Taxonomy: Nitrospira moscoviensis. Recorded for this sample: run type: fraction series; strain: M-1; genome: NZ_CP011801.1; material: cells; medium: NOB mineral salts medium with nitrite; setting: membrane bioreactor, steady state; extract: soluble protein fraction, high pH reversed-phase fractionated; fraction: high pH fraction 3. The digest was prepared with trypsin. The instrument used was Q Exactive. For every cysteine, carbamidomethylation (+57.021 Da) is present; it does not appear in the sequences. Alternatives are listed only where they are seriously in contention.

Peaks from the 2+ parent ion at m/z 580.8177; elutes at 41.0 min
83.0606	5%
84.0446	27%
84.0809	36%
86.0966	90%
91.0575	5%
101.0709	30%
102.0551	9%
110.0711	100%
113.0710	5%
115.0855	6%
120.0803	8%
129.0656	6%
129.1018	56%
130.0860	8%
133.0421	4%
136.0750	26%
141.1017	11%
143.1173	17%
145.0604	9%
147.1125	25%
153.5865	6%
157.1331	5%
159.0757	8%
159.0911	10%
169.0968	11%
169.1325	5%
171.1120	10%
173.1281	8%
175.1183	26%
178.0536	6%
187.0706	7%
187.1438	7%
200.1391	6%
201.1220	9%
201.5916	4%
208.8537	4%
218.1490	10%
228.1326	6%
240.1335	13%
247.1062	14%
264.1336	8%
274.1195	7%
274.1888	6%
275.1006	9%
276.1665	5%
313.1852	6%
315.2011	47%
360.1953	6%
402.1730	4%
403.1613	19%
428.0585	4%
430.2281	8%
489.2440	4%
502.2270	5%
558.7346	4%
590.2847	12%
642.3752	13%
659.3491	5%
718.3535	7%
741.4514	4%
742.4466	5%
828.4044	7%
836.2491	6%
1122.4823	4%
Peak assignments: 147.1125 y_1, 218.1490 y_2, 315.2011 y_3, 430.2281 y_4, 642.3752 y_6, 741.4514 y_7, 129.1018 y_1-H2O, 130.0860 y_1-NH3, 200.1391 y_2-H2O, 201.1220 y_2-NH3, 274.1195 b_2-H2O, 275.1006 b_2-NH3, 402.1730 b_3-H2O, 403.1613 b_3-NH3, 502.2270 b_4-NH3, 101.0709 a_1, 264.1336 a_2, 84.0446 immonium Q-NH3, 84.0809 immonium K-NH3, 86.0966 immonium L/I, 136.0750 immonium Y
Proposed sequence: QYQVLVDPAK
Conf.: 0.99
PTMs: none; Molecular formula: C53H85N13O16; Calculated monoisotopic mass: 1159.6237 Da; Intensity explained: 52%; Backbone bonds with an ion: 6 of 9; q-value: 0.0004; Organism: Nitrospira moscoviensis